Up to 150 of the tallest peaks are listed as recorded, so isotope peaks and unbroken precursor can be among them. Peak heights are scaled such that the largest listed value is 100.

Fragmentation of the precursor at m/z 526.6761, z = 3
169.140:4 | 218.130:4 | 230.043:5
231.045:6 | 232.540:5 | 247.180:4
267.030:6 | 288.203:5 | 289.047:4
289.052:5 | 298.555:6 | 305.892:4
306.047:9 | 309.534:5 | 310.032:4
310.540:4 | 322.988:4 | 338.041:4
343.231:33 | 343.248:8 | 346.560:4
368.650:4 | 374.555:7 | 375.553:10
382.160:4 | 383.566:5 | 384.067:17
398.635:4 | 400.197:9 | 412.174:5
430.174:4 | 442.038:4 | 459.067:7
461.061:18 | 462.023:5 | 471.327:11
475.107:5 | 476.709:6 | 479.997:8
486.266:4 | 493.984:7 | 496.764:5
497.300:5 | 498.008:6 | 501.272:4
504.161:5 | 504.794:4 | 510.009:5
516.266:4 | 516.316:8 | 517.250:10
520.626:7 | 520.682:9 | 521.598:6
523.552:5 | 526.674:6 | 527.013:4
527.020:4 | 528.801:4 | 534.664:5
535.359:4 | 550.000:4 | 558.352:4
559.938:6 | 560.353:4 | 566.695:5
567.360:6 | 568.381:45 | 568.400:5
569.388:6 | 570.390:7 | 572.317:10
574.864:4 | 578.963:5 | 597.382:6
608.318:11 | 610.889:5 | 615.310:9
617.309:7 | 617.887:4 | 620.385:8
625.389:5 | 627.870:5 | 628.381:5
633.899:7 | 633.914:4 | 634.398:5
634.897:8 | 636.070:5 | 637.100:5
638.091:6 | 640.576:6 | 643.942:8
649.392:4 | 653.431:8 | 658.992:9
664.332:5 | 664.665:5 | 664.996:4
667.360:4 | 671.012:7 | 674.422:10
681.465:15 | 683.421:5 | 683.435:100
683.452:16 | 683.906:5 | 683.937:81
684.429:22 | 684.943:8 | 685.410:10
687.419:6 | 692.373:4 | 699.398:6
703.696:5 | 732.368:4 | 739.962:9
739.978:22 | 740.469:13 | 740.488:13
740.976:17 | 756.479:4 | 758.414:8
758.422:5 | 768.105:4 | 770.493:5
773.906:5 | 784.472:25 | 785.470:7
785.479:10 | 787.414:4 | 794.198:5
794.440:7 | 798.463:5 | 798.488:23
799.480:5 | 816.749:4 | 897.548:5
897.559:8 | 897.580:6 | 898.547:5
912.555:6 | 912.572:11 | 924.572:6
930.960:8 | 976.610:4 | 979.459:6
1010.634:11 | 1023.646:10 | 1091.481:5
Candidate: VIVTRSGAILPKPVK (near certain)
PTMs: none; Chemical formula: C73H132N20O18; Theoretical neutral mass: 1577.0028 Da; Error: +2.3 ppm; Bond coverage: 8 of 14; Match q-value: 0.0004; Observed mass: 1577.006 Da; Stretches of unproven order: T4-A8, P13-K15
Assigned peaks:
683.435,y13^2
683.937,y13^2 isotope
568.381,y5
343.231,y3
784.472,b8
739.978,y14^2
681.465,y6
471.327,y4
1010.634,b10
674.422,y13-H2O^2
785.479,b8 isotope
634.897,y12^2 2nd isotope
785.470,b8 isotope
633.899,y12^2
526.674,p^3
569.388,y5 isotope
897.548,b9
497.300,b10-NH3^2
634.398,y12^2 isotope
625.389,y12-NH3^2
898.547,b9 isotope
574.864,y11-NH3^2
527.013,p^3 isotope

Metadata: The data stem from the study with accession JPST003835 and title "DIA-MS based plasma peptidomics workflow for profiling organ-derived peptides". Taxonomy: Mus musculus. Conditions of this sample: material: liver; extract: endogenous peptide extract. Protease: none. What were the spectra measured on? timsTOF HT.